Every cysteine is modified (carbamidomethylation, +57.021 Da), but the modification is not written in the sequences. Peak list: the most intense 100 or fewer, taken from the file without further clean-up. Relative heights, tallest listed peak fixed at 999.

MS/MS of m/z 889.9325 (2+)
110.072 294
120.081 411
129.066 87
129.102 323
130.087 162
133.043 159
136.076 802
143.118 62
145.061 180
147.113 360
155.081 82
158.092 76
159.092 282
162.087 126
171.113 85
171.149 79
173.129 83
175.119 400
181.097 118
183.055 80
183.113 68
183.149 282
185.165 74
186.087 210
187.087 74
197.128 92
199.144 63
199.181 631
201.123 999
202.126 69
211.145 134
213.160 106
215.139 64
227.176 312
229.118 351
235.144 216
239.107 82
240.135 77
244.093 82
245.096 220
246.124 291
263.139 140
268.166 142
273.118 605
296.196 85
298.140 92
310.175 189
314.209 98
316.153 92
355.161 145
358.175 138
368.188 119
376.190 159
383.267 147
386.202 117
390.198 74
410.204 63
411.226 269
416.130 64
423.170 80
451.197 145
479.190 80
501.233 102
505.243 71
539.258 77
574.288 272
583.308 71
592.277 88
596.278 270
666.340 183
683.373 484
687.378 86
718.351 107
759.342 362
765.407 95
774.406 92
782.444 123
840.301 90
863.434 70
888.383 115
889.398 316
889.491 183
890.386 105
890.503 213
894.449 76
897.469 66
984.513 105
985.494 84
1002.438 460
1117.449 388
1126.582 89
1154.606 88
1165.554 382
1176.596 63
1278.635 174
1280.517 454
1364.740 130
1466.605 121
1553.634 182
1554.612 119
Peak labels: 147.11 y1; 310.18 y2; 411.23 y3; 574.29 y4; 687.38 y5; 774.41 y6; 1165.55 y9; 1278.64 y10; 229.12 b2; 316.15 b3; 501.23 b5; 129.10 y1-H2O; 130.09 y1-NH3; 298.14 b3-H2O; 355.16 b4-H2O; 201.12 a2; 273.12 int. SGQ; 386.20 int. ISGQ; 479.19 int. YNNS; 505.24 int. LYNN; 136.08 imm. Y; 202.13 a2 M+1
Peptide candidates:
- DISGQLYNNSLYTYK | 99%
Chemical formula: C80H119N19O27 | Monoisotopic mass: 1777.8523 Da | Precursor error: -1.0 ppm | Cleavages seen: 10 of 14 | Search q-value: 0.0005 | Precursor neutral mass: 1777.850 Da | Residues whose order the peaks leave open: D1-I2, G4-Q5, Y7-N9

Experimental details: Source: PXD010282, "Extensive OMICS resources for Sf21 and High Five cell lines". Organisms in this study: Spodoptera frugiperda and Trichoplusia ni. Sample conditions: strain: Sf21; material: cells; extract: tryptic peptides, high pH reversed-phase prefractionated; method: MaxQuant Andromeda peak list, HCD FTMS. Protein cleavage by trypsin. These are deconvoluted peaks, so an ion of higher charge, the precursor included, can appear at its 1+ m/z.